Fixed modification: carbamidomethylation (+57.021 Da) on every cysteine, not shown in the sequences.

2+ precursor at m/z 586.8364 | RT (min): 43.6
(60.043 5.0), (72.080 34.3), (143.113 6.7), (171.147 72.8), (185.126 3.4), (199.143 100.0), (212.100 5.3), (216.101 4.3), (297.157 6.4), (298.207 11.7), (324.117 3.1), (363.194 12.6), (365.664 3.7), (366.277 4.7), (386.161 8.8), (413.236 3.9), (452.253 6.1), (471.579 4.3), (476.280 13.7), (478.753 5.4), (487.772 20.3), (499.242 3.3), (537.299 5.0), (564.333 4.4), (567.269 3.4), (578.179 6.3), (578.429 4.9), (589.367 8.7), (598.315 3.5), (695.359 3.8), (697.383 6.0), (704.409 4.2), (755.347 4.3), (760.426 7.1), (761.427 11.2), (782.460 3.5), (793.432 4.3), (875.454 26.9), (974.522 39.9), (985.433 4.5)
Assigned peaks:
60.043,imm S
72.080,imm V
171.147,a2
199.143,b2
298.207,b3
363.194,y3
413.236,b4
452.253,b5-H2O
476.280,y4
478.753,y9-H2O 2+
537.299,y10 2+
567.269,b6-NH3
589.367,y5
697.383,b7
760.426,y7
793.432,b8-NH3
875.454,y8
974.522,y9
First choice: VVVDGNLITSR
Certainty: high, 99%
Modifications: none | Monoisotopic mass: 1171.6561 Da | Explained intensity: 75% | Bonds covered: 7 of 10 | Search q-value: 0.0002 | Protein: DJ-1/PfpI domain-containing protein (L484_018673, W9S9W0) | Residues: 351-361 | Observed mass: 1171.658 Da

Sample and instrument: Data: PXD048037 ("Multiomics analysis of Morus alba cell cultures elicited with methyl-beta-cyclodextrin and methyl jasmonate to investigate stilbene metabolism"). In terms of species, the sample is from Morus alba. Sample details: material: suspension culture cells; extract: total protein, phenol extraction, tryptic digest. Cleavage enzyme: trypsin. Fragmentation by CID; spectra measured on 6550 iFunnel Q-TOF LC/MS.